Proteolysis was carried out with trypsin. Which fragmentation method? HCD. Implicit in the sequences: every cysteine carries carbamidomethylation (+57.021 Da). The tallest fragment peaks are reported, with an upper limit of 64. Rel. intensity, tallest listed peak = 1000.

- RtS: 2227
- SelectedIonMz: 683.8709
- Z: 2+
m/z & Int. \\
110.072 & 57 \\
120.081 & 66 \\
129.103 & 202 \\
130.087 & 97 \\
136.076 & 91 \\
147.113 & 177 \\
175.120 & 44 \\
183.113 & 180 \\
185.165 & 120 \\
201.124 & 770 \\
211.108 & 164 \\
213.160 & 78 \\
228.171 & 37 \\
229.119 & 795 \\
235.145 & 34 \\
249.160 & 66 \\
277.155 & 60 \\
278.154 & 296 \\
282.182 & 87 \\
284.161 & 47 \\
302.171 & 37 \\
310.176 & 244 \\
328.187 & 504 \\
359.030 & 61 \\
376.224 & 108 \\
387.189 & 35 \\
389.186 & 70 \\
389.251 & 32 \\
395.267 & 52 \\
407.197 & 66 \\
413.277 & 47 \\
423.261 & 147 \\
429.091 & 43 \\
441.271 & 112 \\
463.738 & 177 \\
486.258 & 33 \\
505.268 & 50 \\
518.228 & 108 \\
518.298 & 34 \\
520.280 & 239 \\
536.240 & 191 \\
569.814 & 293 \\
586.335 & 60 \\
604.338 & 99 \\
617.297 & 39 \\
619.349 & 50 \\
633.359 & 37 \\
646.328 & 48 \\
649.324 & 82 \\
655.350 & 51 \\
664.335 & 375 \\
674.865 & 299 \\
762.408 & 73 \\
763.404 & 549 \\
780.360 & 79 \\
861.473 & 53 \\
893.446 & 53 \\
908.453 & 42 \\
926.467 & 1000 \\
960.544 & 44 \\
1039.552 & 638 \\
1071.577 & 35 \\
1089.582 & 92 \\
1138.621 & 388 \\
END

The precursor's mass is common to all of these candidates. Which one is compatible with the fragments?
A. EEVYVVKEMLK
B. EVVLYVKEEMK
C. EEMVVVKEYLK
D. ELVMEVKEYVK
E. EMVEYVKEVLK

B.

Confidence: confident
Fragment assignments: [(147.113, "y_1"), (278.154, "y_2"), (407.197, "y_3"), (536.240, "y_4"), (664.335, "y_5"), (763.404, "y_6"), (926.467, "y_7"), (463.738, "y_7^2"), (1039.552, "y_8"), (520.280, "y_8^2"), (1138.621, "y_9"), (569.814, "y_9^2"), (619.349, "y_10^2"), (229.119, "b_2"), (328.187, "b_3"), (441.271, "b_4"), (604.338, "b_5"), (960.544, "b_8"), (1089.582, "b_9"), (129.103, "y_1-H2O"), (130.087, "y_1-NH3"), (389.186, "y_3-H2O"), (518.228, "y_4-H2O"), (646.328, "y_5-H2O"), (908.453, "y_7-H2O"), (211.108, "b_2-H2O"), (310.176, "b_3-H2O"), (423.261, "b_4-H2O"), (1071.577, "b_9-H2O"), (201.124, "a_2"), (413.277, "a_4"), (674.865, "p-H2O^2"), (185.165, "VL-CO internal"), (213.160, "VL internal"), (228.171, "VK internal"), (249.160, "LY-CO internal"), (277.155, "LY internal"), (376.224, "VLY internal"), (387.189, "KEE internal"), (486.258, "VKEE internal"), (136.076, "immonium Y")]